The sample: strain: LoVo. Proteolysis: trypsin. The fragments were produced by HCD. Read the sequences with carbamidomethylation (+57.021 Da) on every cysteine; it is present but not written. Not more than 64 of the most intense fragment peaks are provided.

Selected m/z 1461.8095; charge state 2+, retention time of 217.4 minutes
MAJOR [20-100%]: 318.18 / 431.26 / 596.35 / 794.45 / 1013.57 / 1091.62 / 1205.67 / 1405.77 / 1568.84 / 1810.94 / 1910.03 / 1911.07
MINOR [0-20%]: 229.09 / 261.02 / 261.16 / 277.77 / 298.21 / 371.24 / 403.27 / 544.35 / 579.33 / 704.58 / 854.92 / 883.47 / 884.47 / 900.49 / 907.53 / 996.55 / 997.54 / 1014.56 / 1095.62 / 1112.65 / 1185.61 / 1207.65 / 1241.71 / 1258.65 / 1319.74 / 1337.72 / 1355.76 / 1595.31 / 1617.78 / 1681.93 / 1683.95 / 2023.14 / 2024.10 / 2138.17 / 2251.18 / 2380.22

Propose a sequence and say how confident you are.
AVFLLQNNLVELYSLNPSLPTPQPVR [very high]

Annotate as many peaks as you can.
1091.62 y10 | 794.45 y7 | 1205.67 y11 | 1405.77 y13 | 1810.94 y16 | 1568.84 y14 | 318.18 b3 | 596.35 y5 | 1013.57 b9 | 1910.03 y17 | 431.26 b4 | 371.24 y3 | 1681.93 y15 | 907.53 y8 | 996.55 b9-NH3 | 544.35 b5 | 883.47 b8-NH3 | 900.49 b8 | 2251.18 y20 | 1112.65 b10 | 2023.14 y18 | 1337.72 b12-NH3 | 1095.62 b10-NH3 | 579.33 y5-NH3 | 403.27 a4 | 229.09 internal-NN